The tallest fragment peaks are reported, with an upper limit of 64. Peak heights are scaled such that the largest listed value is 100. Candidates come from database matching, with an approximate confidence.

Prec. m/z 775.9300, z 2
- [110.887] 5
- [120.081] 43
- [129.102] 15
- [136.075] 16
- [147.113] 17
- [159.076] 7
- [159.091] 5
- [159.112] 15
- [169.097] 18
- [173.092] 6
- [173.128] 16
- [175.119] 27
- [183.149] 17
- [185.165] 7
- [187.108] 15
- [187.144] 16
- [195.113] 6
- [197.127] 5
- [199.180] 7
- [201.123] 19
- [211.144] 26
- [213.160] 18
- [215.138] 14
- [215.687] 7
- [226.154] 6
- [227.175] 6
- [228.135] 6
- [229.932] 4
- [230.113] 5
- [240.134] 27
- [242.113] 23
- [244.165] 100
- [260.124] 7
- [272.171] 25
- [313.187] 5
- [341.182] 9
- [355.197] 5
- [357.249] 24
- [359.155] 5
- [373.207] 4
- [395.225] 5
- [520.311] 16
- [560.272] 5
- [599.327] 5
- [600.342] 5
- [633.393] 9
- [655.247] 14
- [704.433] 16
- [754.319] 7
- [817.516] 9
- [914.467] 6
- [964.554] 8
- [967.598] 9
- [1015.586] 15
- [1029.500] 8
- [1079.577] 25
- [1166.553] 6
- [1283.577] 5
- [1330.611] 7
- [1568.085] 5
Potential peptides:
- VSATLDM[+15.9949]LALYLPK, secure, 99%
Modifications: oxidation on M7
Chemical formula: C71H119N15O21S
Calculated mass: 1549.8426 Da
Precursor error: +1.9 ppm
Intensity explained: 61%
Bond coverage: 10 of 13
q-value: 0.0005
Precursor neutral mass: 1549.845 Da
Peak labels:
244.165 y2
240.134 b3-H2O
211.144 int(LP)
1079.577 y9
357.249 y3
242.113 int(SAT-H2O)
169.097 b2-H2O
147.113 y1
183.149 int(LP-CO)
136.075 Imm-Y
704.433 y6
187.144 int(TL-CO)
520.311 y4
187.108 b2
1015.586 y9-CH4SO
159.112 a2
129.102 y1-H2O
215.138 int(TL)
633.393 y5
341.182 b4-H2O
817.516 y7
964.554 y8
159.076 int(SA)
260.124 int(SAT)
226.154 y2-H2O
173.092 int(AT)
197.127 int(TL-H2O)
373.207 int(SATL)

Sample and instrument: The digesting enzyme was trypsin. Tandem mass spectra were obtained on Q Exactive HF.